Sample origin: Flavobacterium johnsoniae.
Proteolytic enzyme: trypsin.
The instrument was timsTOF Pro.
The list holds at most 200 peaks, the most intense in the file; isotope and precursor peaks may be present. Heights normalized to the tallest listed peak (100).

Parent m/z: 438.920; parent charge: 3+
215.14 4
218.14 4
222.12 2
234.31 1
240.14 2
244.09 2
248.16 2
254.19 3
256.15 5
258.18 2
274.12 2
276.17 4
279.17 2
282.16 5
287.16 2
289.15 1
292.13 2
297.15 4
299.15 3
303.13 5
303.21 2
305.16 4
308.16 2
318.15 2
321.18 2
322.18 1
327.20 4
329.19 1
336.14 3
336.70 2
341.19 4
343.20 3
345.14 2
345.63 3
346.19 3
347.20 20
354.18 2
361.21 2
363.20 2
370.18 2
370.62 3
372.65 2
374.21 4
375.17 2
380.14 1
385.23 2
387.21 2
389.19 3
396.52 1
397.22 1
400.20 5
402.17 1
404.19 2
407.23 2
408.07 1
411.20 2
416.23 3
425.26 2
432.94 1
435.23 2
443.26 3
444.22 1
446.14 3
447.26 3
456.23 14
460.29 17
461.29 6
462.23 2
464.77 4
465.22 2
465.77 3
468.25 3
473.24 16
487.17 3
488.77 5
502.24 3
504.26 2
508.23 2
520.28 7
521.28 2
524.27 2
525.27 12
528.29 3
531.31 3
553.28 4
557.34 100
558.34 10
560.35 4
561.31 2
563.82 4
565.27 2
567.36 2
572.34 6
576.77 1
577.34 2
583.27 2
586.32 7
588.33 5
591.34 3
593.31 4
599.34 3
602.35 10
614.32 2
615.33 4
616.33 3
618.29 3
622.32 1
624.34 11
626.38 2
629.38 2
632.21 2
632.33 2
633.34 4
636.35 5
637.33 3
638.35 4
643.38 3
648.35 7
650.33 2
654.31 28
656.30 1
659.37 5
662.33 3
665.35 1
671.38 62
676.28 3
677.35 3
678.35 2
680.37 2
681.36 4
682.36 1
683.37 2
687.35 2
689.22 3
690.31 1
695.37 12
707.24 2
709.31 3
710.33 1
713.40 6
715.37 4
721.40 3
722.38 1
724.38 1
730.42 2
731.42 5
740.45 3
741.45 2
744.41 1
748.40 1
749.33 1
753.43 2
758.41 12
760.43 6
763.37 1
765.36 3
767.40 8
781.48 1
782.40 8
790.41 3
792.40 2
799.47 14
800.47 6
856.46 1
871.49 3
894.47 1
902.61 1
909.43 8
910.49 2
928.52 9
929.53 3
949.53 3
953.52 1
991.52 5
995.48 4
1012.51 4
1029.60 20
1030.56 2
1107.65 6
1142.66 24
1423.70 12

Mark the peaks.
y2 = 276.17; y3 = 347.20; y4 = 460.29; y5 = 557.34; y5++ = 279.17; y6 = 671.38; y7 = 799.47; y8 = 928.52; y8++ = 464.77; y10 = 1142.66; b7 = 758.41; b10++ = 520.28; y3-H2O = 329.19; y4-NH3 = 443.26; y7-H2O = 781.48; a3 = 258.18; internal TEKN = 473.24; y5 13C = 558.34; y7 13C = 800.47

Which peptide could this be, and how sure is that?
1) TAITEKNPIATR (very strong)

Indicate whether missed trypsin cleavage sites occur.
Count: 1. Location: after K6.

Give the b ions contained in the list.
b7 and b10.